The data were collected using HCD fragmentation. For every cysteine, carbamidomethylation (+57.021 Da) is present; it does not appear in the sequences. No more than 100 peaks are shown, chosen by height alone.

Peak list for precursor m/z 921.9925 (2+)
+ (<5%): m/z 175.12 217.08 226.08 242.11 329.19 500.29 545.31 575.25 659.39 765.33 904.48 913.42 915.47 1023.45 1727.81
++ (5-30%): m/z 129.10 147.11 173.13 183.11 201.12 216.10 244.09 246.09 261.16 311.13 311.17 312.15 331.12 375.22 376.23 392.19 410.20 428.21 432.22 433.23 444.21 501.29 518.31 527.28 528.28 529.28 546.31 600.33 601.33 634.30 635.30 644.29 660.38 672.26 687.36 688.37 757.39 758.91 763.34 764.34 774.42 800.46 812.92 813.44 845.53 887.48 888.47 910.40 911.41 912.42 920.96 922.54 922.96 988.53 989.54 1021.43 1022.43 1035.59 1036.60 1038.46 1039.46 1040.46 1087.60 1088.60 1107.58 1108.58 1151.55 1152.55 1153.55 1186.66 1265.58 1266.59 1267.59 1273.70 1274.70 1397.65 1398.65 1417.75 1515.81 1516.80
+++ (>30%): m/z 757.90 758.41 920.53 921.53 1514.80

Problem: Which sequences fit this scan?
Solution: {"ISQPGSSVVTSLSPGEAVK": "high, 99%"}

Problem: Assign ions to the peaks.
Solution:
147.11 → y1 +K
600.33 → y6
687.36 → y7 +S
887.48 → y9 +SL
988.53 → y10 +T
1087.60 → y11 +V
1186.66 → y12 +V
1273.70 → y13 +S
1417.75 → y15 +GS
1514.80 → y16 +P
757.90 → y16^2
201.12 → b2 +IS
129.10 → y1-H2O
812.92 → y17-H2O^2
183.11 → b2-H2O
311.17 → b3-H2O
312.15 → b3-NH3
173.13 → a2
242.11 → int(PGS)
428.21 → int(PGSSV)
527.28 → int(PGSSVV)
601.33 → y6 13C
688.37 → y7 13C
758.41 → y16^2 13C
758.91 → y16^2 13C2
989.54 → y10 13C
1088.60 → y11 13C
1274.70 → y13 13C
1515.81 → y16 13C
1516.80 → y16 13C2

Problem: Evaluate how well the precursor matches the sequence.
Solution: Theory gives m/z 921.9940; the error is then -1.6 ppm.

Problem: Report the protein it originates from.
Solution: Double-strand break repair protein MRE11 (MRE11, P49959), residues 263 to 281.

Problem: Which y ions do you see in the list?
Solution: y1, y6, y7, y9, y10, y11, y12, y13, y15 and y16.

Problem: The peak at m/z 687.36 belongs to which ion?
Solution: Assignment for m/z 687.36: y7, i.e. the last 7 residues (SPGEAVK), charge 1+.